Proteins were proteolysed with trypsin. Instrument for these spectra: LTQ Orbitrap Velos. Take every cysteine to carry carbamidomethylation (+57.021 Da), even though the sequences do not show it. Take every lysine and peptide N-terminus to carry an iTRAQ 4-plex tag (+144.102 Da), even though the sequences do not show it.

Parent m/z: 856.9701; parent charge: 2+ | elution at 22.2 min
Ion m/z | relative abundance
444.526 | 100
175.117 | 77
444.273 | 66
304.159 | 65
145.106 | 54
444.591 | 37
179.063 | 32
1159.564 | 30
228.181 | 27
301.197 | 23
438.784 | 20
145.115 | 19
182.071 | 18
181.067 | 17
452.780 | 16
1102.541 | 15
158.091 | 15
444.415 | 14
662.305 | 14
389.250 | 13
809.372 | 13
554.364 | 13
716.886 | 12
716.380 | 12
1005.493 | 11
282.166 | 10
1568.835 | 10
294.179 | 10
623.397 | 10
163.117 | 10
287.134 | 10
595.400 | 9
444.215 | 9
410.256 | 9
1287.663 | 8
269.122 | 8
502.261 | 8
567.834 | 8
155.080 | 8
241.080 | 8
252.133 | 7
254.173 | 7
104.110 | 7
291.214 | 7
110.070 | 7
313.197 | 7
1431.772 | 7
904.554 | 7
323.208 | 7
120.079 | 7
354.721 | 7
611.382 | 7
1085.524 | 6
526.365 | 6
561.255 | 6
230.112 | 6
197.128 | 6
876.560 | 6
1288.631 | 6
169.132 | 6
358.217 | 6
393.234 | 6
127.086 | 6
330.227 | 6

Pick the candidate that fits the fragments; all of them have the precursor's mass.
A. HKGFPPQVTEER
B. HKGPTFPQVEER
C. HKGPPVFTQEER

Candidate C.

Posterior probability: 0.99
Labelled peaks:
- y1+, 175.117
- y2+, 304.159
- y4+, 561.255
- y5+, 662.305
- y6+, 809.372
- y8+, 1005.493
- y9+, 1102.541
- y10+, 1159.564
- y11+, 1431.772
- y11++, 716.380
- b1+, 282.166
- b2+, 554.364
- b3+, 611.382
- b6+, 904.554
- b6++, 452.780
- y1-NH3+, 158.091
- y2-NH3+, 287.134
- y9-NH3+, 1085.524
- b8-H2O++, 567.834
- a1+, 254.173
- a2+, 526.365
- a6+, 876.560
- internal GP-CO, 127.086
- internal GP, 155.080
- internal PV-CO, 169.132
- internal PV, 197.128
- internal TQ, 230.112
- internal GPP, 252.133
- internal PPV, 294.179
- imm H, 110.070
- imm F, 120.079
- y11++ iso1, 716.886